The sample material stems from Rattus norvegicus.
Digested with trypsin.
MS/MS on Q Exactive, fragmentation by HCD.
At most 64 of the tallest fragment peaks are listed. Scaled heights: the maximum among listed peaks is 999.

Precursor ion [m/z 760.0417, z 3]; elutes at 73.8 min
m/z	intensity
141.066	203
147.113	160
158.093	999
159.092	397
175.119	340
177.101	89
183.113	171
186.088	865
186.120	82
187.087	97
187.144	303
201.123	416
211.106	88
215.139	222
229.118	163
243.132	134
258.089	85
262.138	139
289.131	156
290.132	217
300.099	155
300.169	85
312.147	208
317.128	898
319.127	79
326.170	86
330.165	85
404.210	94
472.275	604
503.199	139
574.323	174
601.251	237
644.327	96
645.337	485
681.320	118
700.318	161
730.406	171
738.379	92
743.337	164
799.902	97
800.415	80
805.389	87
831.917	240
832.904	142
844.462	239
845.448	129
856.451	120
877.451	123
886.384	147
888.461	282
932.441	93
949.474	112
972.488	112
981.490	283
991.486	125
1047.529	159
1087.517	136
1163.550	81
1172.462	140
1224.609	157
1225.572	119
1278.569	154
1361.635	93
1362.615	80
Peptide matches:
#1 NAMWLSTIHHDQPM(ox)KPLDK | firm, 99%
Mods: oxidation on M14 | Elemental formula: C100H156N28O29S2 | Precursor mass error: -0.1 ppm | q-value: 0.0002 | Source protein: UDP-glucuronosyltransferase 2B37 (Ugt2b37, P19488) | Location: 442-460 | Protein's organism: Rattus norvegicus
Explained peaks: [(158.093, "a2"), (317.128, "b3"), (186.088, "b2"), (472.275, "y4"), (201.123, "int LS"), (159.092, "W immonium"), (187.144, "int TI-CO"), (981.490, "y16^2+"), (888.461, "y15^2+"), (831.917, "y14^2+"), (844.462, "y7"), (215.139, "int TI"), (183.113, "int LS-H2O"), (229.118, "int LD"), (147.113, "y1"), (1224.609, "y10"), (289.131, "a3"), (300.099, "b3-NH3"), (262.138, "y2"), (503.199, "b4"), (972.488, "y16-H2O^2+"), (326.170, "int PLD"), (300.169, "int WL")]